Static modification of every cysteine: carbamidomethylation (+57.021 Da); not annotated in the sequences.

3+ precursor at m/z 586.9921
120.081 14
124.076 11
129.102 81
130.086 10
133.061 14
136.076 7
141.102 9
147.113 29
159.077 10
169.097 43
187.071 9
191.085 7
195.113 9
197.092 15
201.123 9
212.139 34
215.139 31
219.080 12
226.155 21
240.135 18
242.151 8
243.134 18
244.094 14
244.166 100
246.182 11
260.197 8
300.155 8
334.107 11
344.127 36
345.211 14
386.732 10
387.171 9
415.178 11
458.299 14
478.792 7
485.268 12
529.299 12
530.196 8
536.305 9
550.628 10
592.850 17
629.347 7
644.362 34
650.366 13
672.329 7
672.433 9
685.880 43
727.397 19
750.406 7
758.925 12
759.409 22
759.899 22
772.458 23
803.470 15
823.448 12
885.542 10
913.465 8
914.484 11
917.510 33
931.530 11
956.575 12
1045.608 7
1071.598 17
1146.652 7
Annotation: 129.102 [y1-H2O]; 685.880 [y12-NH3²⁺]; 917.510 [y8]; 215.139 [a2]; 147.113 [y1]; 243.134 [b2]; 120.081 [immonium F]; 823.448 [y14²⁺]; 485.268 [b4]; 758.925 [y13²⁺]; 246.182 [y2]; 130.086 [y1-NH3]; 629.347 [y11-NH3²⁺]; 1146.652 [y10]; 750.406 [y13-NH3²⁺]; 1045.608 [y9]
Sequence: IEELQTKPEFQAVVK
Confidence in the match: 99%
Formula: C80H131N19O25
Mass error: -1.1 ppm
Explained intensity: 30%
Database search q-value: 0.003
Protein: Apolipoprotein A-II (apoa2, A0A8P4KSP4)
Residues: 75-89
Stretches of unproven order: E3-L4, P8-V13

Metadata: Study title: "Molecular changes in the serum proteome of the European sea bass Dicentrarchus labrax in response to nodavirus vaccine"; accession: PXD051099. Derived from Dicentrarchus labrax. The sample: material: blood serum. The protease used was trypsin. Which instrument? Orbitrap Exploris 480.